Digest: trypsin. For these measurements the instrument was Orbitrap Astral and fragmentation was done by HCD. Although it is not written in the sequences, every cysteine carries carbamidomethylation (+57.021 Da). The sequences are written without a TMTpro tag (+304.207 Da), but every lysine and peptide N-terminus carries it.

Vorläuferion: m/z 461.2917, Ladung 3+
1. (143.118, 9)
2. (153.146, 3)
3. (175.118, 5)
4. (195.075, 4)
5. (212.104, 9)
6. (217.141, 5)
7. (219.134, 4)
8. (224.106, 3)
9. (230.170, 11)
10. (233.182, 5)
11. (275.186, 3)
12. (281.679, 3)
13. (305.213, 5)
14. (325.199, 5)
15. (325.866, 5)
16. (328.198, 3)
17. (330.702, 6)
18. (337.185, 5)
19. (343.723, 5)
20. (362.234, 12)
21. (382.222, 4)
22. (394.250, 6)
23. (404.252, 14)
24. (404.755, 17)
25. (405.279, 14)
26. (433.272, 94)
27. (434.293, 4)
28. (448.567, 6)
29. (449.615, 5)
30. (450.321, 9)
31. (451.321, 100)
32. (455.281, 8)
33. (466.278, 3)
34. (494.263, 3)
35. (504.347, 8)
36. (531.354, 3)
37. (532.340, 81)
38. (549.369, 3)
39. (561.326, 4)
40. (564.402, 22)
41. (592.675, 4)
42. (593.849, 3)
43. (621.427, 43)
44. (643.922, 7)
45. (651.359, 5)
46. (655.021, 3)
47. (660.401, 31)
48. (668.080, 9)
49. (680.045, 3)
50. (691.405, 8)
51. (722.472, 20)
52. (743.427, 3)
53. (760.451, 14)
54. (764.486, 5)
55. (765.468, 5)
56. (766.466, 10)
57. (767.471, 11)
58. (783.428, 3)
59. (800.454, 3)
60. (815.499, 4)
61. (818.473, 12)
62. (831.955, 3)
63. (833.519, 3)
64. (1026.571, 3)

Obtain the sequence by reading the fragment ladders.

For the precursor at m/z 461.2917 in charge state 3+, the neutral mass is 1380.853 Da.

y ladder, starting at 19.018 for water plus a proton, read from the C-terminus:
y1 451.321: +432.303 = K(+304.21)
y2 564.402: +113.081 = L/I
y3 621.427: +57.025 = G
y4 722.472: +101.045 = T
Gap between the last y ion and the whole peptide (MH+): 659.39 = residues not identified by this step

From a start of one proton (1.007), the b ions read from the N-terminal end:
b1 362.234: +361.227 = G with the terminal +304.21
b2 433.272: +71.038 = A
b3 532.340: +99.068 = V
b4 660.401: +128.061 = Q
b6 818.473: +158.072 = perhaps A + S, or G + T (order unknown)
Difference between MH+ less water and the last b ion: 545.38 = perhaps K(+304.21) + L/I (order unknown)

Sequence matched: GAVQTGLK (theoretical mass 1380.859 Da). The mass differences alone cannot distinguish L from I.

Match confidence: 0.99
Assigned peaks:
* 451.321 = y1
* 564.402 = y2
* 621.427 = y3
* 722.472 = y4
* 362.234 = b1
* 433.272 = b2
* 532.340 = b3
* 660.401 = b4
* 818.473 = b6
* 434.293 = y1-NH3
* 743.427 = b5-H2O
* 800.454 = b6-H2O
* 405.279 = a2
* 504.347 = a3
* 305.213 = tag ion